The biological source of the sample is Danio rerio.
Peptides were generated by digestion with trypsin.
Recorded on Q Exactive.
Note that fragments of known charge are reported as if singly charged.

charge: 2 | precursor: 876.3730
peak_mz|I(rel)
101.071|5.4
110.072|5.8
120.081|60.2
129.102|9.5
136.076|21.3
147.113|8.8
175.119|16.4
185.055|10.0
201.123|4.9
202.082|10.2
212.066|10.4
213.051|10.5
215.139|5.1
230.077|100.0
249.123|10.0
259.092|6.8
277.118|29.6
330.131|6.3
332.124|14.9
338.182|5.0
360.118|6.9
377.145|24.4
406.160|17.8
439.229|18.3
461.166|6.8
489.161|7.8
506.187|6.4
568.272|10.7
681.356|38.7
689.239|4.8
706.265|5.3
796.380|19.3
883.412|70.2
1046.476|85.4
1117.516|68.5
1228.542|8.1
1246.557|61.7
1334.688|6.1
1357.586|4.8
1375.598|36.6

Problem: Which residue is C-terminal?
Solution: That is arginine (R).

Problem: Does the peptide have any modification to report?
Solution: No, none to report.

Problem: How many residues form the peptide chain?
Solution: Its length is 14 residues.

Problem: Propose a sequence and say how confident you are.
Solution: DNFEEAYSDLETYR (prob. 0.99)

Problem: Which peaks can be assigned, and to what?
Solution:
b2	230.08
y8	1046.48
y7	883.41
y9	1117.52
y10	1246.56
F immonium	120.08
y5	681.36
y11	1375.60
FE internal	277.12
b3	377.15
Y immonium	136.08
y6	796.38
y3	439.23
FEE internal	406.16
y1	175.12
y4	568.27
b2-17	213.05
b2-18	212.07
a2	202.08
FE-28 internal	249.12
y10-18	1228.54
b4-17	489.16
b3-17	360.12
EE internal	259.09
b4	506.19
EEA internal	330.13
b6	706.27
y2	338.18
y11-18	1357.59
b6-17	689.24

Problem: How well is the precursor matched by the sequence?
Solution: The calculated m/z equals 876.3734; accordingly, the error equals -0.4 ppm.

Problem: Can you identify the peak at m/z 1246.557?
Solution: The ion y10 gives the peak at m/z 1246.557; it corresponds to the last 10 residues (EAYSDLETYR), charge 1+.

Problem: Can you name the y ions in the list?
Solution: y1, y2, y3, y4, y5, y6, y7, y8, y9, y10 and y11.

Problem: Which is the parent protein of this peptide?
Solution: Hyaluronan and proteoglycan link protein 1 (hapln1b, E7FBW8), residues 17 to 30.